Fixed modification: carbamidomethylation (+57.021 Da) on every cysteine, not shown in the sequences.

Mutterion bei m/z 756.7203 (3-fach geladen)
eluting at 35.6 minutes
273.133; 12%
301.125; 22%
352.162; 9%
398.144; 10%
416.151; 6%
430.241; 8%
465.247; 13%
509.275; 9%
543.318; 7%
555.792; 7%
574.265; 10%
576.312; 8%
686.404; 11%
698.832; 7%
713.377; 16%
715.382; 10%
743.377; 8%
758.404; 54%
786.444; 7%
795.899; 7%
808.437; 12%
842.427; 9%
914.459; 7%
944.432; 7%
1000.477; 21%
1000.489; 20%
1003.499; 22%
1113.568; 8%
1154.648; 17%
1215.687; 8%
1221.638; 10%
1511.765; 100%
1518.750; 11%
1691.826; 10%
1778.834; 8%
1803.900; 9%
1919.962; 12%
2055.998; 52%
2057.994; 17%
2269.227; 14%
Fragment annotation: 576.312 y6, 713.377 y7 +H, 842.427 y8 +E, 1000.489 y10 +SA, 1113.568 y11 +I, 1518.750 y16, 1803.900 y19 +ITA, 2055.998 y21 +HD, 465.247 b4, 1919.962 b20, 352.162 internal VHD
ID: IVHDITAGFGGSISAEHGLGAMK 90%
Elemental formula: C99H158N28O31S; Theoretical neutral mass: 2267.1369 Da; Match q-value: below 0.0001; From protein: FAD/FMN-containing dehydrogenase (CCNA_03500, A0A0H3CD86); Location: 412-434

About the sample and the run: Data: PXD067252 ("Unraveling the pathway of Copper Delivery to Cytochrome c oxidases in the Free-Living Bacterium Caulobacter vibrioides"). The sample analysed here came from Caulobacter vibrioides NA1000. Digestion enzyme: trypsin. Mass spectrometer: timsTOF Pro.